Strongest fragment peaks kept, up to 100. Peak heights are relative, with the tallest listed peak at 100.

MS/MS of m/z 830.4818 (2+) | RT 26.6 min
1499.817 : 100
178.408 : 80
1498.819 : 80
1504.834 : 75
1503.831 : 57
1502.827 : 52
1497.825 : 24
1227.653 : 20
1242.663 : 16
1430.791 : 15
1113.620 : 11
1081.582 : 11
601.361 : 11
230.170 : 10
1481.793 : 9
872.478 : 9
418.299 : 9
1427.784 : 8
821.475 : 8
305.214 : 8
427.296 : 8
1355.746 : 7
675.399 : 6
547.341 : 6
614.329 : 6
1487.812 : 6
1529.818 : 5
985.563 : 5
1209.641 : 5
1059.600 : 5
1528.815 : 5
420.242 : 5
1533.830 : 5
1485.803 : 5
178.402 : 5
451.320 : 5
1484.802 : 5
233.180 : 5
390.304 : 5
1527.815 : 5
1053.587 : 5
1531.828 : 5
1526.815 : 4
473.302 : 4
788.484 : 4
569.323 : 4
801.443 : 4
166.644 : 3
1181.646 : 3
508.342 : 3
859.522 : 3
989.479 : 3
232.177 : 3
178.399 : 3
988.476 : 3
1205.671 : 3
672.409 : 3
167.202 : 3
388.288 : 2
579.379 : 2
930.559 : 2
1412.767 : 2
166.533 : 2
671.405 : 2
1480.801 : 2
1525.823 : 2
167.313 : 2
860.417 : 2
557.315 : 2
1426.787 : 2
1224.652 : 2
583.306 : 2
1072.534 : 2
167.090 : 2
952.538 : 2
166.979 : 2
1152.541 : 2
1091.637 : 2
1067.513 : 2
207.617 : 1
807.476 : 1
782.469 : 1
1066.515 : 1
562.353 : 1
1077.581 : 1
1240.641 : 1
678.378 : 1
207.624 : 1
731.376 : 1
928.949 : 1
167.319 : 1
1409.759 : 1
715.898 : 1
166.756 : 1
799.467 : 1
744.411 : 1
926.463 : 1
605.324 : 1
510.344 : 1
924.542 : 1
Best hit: [+304.2071]-LEQIAAEQK[+304.2071] and a sodium ion in place of a proton (+21.982 Da), position not fixed by the fragments (0.40)
Peak assignments:
m/z 451.320: y1
m/z 579.379: y2
m/z 801.443: y4
m/z 872.478: y5
m/z 985.563: y6
m/z 1113.620: y7
m/z 557.315: y7^2
m/z 1242.663: y8
m/z 418.299: b1
m/z 547.341: b2
m/z 675.399: b3
m/z 788.484: b4
m/z 859.522: b5
m/z 930.559: b6
m/z 1081.582: b7
m/z 1209.641: b8
m/z 562.353: y2-NH3
m/z 1224.652: y8-H2O
m/z 390.304: a1
m/z 1053.587: a7
m/z 1181.646: a8
m/z 821.475: parent-H2O^2
m/z 305.214: tag ion

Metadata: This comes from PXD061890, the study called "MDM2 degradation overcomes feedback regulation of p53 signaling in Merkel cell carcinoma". This one is from Homo sapiens. The study tests whether degrading MDM2 (KTX-049, KT-253) activates p53 more potently than inhibiting it (DS-3032) in Merkel cell carcinoma. In this dataset, virus-positive MCC cell lines MKL-1 and WaGa were treated in triplicate with DMSO, KTX-049 or DS-3032 for 1 or 24 h. Their proteomes were profiled by TMT multiplexing, with each run being one fraction of a cell-line plex. The proteins underwent trypsin digestion. Fragmentation by HCD; spectra measured on Orbitrap Fusion Lumos.